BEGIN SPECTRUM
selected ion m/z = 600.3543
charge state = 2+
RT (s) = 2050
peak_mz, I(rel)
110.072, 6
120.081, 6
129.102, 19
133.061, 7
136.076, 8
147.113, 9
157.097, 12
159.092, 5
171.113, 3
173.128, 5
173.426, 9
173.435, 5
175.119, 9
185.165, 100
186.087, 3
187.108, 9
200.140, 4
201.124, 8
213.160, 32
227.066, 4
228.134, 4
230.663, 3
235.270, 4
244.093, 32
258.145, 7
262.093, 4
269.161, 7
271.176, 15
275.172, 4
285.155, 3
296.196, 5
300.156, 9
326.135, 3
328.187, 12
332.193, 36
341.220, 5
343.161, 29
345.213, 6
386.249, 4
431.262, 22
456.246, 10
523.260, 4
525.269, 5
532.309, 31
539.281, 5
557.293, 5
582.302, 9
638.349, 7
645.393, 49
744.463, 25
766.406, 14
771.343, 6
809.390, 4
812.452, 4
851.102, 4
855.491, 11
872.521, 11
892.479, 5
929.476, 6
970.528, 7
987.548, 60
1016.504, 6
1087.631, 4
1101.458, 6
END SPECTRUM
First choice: LVDQVLTVGQK (very strong)
Mods: none; Formula: C53H94N14O17; Theoretical neutral mass: 1198.6921 Da; Share of listed intensity explained: 71%; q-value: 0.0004; Source protein: Vesicle-fusing ATPase (BVRB_4g096810, A0A0J8B9N7); Taxon: Beta vulgaris; Neutral mass: 1198.694 Da
Matched peaks:
- a2, 185.165
- y9, 987.548
- y6, 645.393
- y3, 332.193
- b2, 213.160
- DQ internal, 244.093
- y5, 532.309
- VDQ internal, 343.161
- y7, 744.463
- y4, 431.262
- y1-18, 129.102
- VG internal, 157.097
- b3, 328.187
- y8, 872.521
- y8-17, 855.491
- b4, 456.246
- y1, 147.113
- TV internal, 201.124
- y9-17, 970.528
- y2-17, 258.145
- TV-28 internal, 173.128
- QVL internal, 341.220
- QV internal, 228.134
- QV-28 internal, 200.140
- y2, 275.172
- VGQ internal, 285.155
- GQ internal, 186.087

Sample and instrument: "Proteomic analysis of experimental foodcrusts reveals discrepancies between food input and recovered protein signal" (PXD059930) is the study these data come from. The protease here was trypsin. Setup: Orbitrap Fusion, HCD.